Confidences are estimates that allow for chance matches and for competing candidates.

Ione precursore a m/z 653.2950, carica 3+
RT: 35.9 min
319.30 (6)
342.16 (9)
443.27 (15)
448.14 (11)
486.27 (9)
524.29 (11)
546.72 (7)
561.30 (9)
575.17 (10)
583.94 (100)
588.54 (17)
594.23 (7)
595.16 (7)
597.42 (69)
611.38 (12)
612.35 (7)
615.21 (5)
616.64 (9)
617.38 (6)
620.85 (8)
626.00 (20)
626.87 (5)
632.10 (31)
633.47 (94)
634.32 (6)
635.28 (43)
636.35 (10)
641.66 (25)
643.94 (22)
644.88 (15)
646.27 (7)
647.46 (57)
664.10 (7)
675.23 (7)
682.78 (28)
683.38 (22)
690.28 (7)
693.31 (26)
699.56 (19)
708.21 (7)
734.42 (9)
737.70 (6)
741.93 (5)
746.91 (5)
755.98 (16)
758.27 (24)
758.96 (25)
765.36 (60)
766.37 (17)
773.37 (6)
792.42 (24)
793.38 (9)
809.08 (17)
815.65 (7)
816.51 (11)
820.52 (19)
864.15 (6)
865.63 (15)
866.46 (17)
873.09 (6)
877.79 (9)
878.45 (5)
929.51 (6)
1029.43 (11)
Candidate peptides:
1. RGQTC[Trioxidation]VVHYTGM[Oxidation]LEDGK, 0.90
Mods: trioxidation on C5 and oxidation on M12
Molecular formula: C79H128N24O30S2
Theoretical neutral mass: 1956.8670 Da
Error: -1.9 ppm
Intensity explained: 66%
Peak assignments: {"y3": 319.30, "b3": 342.16, "b4": 443.27, "y4": 448.14, "b9++": 546.72, "y5": 561.30, "y10++": 583.94, "b10-H2O++": 588.54, "b5": 594.23, "b10++": 597.42, "b11++": 626.00, "y11++": 633.47, "parent-H2O+++": 647.46, "b6-H2O": 675.23, "y12++": 682.78, "b6": 693.31, "b12++": 699.56, "y6": 708.21, "b13-H2O++": 746.91, "b13++": 755.98, "y13++": 758.27, "y7": 765.36, "y7 13C": 766.37, "b7": 792.42, "b7 13C": 793.38, "y14++": 809.08, "b14++": 820.52, "y8": 866.46, "y15++": 873.09, "b15++": 877.79, "b8": 929.51, "y9": 1029.43}

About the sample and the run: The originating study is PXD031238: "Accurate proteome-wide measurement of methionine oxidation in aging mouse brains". Material from Mus musculus was analysed. Proteins were proteolysed with trypsin. Precursors were fragmented using CID; instrument: Orbitrap Fusion Lumos. Fragments were measured at unit resolution, so match them within 0.5 m/z.